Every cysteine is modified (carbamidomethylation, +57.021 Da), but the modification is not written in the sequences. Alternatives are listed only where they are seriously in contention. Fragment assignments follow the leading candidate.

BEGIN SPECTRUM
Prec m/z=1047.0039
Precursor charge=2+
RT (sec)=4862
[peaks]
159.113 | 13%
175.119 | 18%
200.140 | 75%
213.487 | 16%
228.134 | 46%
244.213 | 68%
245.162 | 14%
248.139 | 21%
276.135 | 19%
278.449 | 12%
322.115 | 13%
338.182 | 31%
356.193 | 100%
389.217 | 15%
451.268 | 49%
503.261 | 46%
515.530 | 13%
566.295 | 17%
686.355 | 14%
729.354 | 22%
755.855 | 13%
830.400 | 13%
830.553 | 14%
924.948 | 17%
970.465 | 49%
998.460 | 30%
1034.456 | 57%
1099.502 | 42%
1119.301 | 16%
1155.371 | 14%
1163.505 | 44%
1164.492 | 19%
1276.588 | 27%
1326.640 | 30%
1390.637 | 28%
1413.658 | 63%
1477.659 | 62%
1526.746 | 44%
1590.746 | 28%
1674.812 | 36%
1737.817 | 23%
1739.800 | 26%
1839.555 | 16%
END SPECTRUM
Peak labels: 175.119 = y1 +R; 338.182 = y2 +Y; 451.268 = y3 +I; 566.295 = y4 +D; 729.354 = y5 +Y; 830.400 = y6 +T; 1034.456 = y8 +GM[Oxidation]; 1163.505 = y9 +E; 1276.588 = y10 +L; 1390.637 = y11 +N; 1477.659 = y12 +S; 1590.746 = y13 +L; 1737.817 = y14 +F; 228.134 = b2 +NI; 356.193 = b3 +Q; 503.261 = b4 +F; 970.465 = y8-CH4SO; 1099.502 = y9-CH4SO; 1326.640 = y11-CH4SO; 1413.658 = y12-CH4SO; 1526.746 = y13-CH4SO; 686.355 = b6-NH3; 200.140 = a2; 248.139 = internal-QF-CO; 276.135 = internal-QF; 389.217 = internal-IQF
Suggested sequence: NIQFLSNLEGM[Oxidation]TYDIYR
Estimated probability: 0.99
Modified residues: oxidation on M11
Molecular formula: C93H141N23O30S
Theoretical neutral mass: 2091.9935 Da
Error: -0.1 ppm
Backbone bonds with an ion: 14 of 16
Neutral mass: 2091.993 Da
Residues the ladder does not order: N1-I2, G10-M11

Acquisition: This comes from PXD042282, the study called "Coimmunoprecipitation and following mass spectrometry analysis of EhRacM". Organism: Entamoeba histolytica HM-1:IMSS. Recorded for this sample: strain: HM-1:IMSS; material: trophozoites; genotype: HA-EhRacM overexpression; treatment: DSP crosslinking; medium: BIS medium; extract: anti-HA co-immunoprecipitation eluate. The digesting enzyme was trypsin. Mass spectrometer used: Orbitrap Fusion Lumos.